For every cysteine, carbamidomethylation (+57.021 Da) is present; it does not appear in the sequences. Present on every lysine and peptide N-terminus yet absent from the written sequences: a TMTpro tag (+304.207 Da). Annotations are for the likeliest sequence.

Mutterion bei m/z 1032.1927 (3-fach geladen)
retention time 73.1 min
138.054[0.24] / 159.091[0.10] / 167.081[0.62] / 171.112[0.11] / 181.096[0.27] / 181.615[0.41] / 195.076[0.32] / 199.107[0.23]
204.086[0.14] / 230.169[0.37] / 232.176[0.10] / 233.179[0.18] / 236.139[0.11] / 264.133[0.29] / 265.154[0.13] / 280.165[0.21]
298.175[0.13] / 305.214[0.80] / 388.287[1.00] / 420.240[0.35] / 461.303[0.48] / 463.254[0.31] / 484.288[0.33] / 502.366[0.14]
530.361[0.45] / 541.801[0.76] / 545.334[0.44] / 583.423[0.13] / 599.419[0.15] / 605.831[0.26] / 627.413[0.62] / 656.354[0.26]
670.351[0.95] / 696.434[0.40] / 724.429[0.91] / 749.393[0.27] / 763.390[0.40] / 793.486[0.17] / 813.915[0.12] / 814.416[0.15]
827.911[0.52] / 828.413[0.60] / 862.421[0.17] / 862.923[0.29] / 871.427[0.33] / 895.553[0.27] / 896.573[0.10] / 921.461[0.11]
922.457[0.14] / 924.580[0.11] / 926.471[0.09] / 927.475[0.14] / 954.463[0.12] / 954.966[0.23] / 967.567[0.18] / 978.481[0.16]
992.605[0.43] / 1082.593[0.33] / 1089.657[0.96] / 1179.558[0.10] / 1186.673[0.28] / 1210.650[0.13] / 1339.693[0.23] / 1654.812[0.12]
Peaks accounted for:
ion	m/z
imm(W)	159.091
PT-28 internal	171.112
PT-18 internal	181.096
PT internal	199.107
y2	265.154
PTV-18 internal	280.165
PTV internal	298.175
whole tag	305.214
b1	420.240
y4	463.254
b3(2+)	484.288
PK-28 internal	502.366
PK internal	530.361
b4(2+)	541.801
y7(2+)	545.334
b5(2+)	605.831
PPK internal	627.413
b6(2+)	670.351
b7(2+)	763.390
b8(2+)	827.911
b8(2+) isotope	828.413
b9-18(2+)	862.421
b9-18(2+) isotope	862.923
b9(2+)	871.427
y5	895.553
PPKPTV internal	924.580
b11-98(2+)	954.463
b11-98(2+) isotope	954.966
b3	967.567
y6	992.605
b4	1082.593
y7	1089.657
b5	1210.650
b6	1339.693
b8	1654.812
First choice: DKDDQEWESPS(ph)PPKPTVF
Conf.: more likely than not
Also possible: DKDDQEWES(ph)PSPPKPTVF - less likely
The doubt is over which residue is modified.
Protein: Death-associated protein 1 (DAP, P51397); Location: 41-58; Observed mass: 3093.556 Da

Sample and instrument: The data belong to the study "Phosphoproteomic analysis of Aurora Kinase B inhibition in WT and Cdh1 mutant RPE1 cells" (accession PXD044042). The origin of the sample is Homo sapiens. Sample details: strain: RPE1; material: cells; tmt mix: wild type and Cdh1 mutant, barasertib and untreated. Proteins were digested with trypsin. Spectra were acquired by HCD fragmentation; the instrument was Orbitrap Eclipse.